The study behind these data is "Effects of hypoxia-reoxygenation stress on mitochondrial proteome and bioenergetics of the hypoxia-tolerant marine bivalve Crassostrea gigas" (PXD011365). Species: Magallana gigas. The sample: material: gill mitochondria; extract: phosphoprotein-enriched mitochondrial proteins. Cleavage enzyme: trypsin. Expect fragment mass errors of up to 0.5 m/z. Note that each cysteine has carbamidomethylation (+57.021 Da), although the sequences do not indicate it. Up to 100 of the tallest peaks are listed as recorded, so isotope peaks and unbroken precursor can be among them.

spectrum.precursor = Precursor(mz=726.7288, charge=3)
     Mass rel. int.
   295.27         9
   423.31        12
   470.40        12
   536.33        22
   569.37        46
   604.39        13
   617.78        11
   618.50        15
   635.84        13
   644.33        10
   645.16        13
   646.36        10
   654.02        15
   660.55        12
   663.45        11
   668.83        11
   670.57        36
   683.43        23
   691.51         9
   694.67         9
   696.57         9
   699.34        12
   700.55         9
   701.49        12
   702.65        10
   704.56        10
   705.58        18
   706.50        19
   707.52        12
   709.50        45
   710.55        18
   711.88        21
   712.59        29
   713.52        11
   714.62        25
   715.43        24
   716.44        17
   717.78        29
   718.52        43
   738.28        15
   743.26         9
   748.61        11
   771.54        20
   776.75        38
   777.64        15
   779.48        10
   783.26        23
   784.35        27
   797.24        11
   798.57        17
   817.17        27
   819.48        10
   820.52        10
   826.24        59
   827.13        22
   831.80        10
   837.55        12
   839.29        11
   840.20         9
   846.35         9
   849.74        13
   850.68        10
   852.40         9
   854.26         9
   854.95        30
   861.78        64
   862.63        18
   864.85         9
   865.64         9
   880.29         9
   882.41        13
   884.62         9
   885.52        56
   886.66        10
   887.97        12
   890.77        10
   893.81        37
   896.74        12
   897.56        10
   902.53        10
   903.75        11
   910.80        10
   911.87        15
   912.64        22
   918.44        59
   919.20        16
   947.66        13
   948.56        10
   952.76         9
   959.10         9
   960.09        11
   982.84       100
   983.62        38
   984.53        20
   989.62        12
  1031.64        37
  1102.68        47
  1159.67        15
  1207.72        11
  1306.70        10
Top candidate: TLEIAVESTGSLQLHAPGLNK (confidence 0.99)
PTMs: none
Chemical formula: C95H160N26O32
Error: -2.1 ppm
Backbone bonds with an ion: 6 of 20
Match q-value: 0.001
Neutral mass: 2177.165 Da
Order not fixed by the main ion series: T1-L2, A5-V6, S8-T9, G10-K21
Peak assignments: 982.84 -> y19++, 861.78 -> y17++, 918.44 -> y18++, 826.24 -> y16++ or b16++, 718.52 -> y7-H2O, 776.75 -> y15++, 711.88 -> y14++, 617.78 -> y12++